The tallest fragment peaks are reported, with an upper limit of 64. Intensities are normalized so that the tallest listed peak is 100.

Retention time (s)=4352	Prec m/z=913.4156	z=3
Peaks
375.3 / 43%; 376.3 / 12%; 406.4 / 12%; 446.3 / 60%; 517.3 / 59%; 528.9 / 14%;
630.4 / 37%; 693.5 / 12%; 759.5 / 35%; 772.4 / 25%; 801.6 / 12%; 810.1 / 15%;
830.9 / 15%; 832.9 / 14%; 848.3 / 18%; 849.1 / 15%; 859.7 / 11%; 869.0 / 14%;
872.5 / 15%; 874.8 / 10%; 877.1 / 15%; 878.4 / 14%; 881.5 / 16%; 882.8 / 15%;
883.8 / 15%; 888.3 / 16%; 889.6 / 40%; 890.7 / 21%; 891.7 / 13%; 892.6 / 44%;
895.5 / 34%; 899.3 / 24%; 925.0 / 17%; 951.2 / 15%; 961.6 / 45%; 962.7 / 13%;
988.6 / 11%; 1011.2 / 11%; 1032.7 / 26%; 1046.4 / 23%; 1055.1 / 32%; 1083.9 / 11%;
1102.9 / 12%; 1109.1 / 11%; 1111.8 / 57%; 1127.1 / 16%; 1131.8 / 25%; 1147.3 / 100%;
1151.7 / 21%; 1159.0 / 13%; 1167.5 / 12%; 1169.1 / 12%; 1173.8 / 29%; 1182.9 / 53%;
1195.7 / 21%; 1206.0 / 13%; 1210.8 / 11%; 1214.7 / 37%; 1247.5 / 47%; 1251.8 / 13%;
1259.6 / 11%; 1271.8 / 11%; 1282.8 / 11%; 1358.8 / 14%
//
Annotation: 375.3: y3 +EAR; 446.3: y4 +A; 517.3: y5 +A; 630.4: y6 +L; 759.5: y7 +E; 961.6: y9 +AM; 1032.7: y10 +A; 1195.7: y11 +Y; 892.6: y18(2+); 1131.8: y22(2+); 1167.5: y23(2+) +A; 406.4: b3 +EYI; 1214.7: b11; 1271.8: b12 +G; 1358.8: b13 +S; 772.4: b15(2+) +NA; 889.6: b17(2+) +YA; 925.0: b18(2+) +A; 1055.1: b20(2+) +ME; 1111.8: b21(2+) +L; 1147.3: b22(2+) +A; 1182.9: b23(2+) +A; 1247.5: b24(2+) +E; 1282.8: b25(2+) +A; 872.5: y8-18; 1173.8: b23-18(2+); 376.3: y3 isotope; 962.7: y9 isotope
Interpretation: EYIADSFESTAGSNAYAAMELAAEAR, probability 0.99
Modified residues: none | Cleavages seen: 17 of 25 | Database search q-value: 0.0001 | Neutral mass: 2737.225 Da | Residues whose order the peaks leave open: E1-I3, D5-E8, S9-A11, N14-A15

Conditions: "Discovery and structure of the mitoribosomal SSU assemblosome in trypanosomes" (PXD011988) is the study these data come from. This sample is of Trypanosoma brucei brucei TREU927 origin. Affinity-purified small subunit assembly intermediate of the Trypanosoma brucei mitochondrial ribosome was analysed by LC-MS/MS to inventory mitoribosomal proteins and maturation factors. The inventory supported a cryo-EM structure. No comparison groups are designed. Sample details: strain: TREU927; material: affinity-purified mitoribosomal small subunit assembly intermediate. Peptides were produced with trypsin as the protease. Note that the instrument was LTQ Orbitrap Elite. Fragment m/z values are accurate only to about 0.5.